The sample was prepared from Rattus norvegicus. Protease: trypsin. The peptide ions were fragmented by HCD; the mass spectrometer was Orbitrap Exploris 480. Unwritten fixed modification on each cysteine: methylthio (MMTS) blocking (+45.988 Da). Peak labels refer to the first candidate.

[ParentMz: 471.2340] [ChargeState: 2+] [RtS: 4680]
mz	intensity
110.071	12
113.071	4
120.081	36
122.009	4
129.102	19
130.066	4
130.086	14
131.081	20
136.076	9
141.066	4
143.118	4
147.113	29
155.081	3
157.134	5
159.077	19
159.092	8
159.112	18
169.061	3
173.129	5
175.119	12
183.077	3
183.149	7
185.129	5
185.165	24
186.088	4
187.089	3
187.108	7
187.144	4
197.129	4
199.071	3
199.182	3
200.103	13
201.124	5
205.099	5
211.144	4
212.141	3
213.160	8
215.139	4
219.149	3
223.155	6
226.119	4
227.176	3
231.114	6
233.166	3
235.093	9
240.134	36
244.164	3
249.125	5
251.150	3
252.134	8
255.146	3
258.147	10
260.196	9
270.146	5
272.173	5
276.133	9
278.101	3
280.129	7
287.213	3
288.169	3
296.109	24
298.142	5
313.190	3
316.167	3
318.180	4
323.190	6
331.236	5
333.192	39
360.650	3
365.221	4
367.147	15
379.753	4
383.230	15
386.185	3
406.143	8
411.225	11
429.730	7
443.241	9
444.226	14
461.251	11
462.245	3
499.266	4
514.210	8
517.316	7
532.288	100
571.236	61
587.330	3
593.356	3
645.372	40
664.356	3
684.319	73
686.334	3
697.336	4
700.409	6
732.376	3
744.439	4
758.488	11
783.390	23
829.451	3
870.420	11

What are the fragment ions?
147.113 -> y1 +K, 296.109 -> y2 +C, 367.147 -> y3 +A, 514.210 -> y4 +F, 571.236 -> y5 +G, 684.319 -> y6 +L, 783.390 -> y7 +V, 870.420 -> y8 +S, 159.077 -> b2 +AS, 258.147 -> b3 +V, 129.102 -> y1-H2O, 130.086 -> y1-NH3, 278.101 -> y2-H2O, 141.066 -> b2-H2O, 240.134 -> b3-H2O, 131.081 -> a2, 276.133 -> GFA internal, 318.180 -> LGF internal, 120.081 -> immonium F

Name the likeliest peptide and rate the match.
#1 ASVLGFACK: 99%

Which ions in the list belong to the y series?
y1, y2, y3, y4, y5, y6, y7 and y8.

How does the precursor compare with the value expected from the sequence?
Calculated m/z 471.2328 implies an error of +2.5 ppm.

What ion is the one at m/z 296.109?
The peak at m/z 296.109 comes from y2, that is, the last 2 residues (CK), charge 1+.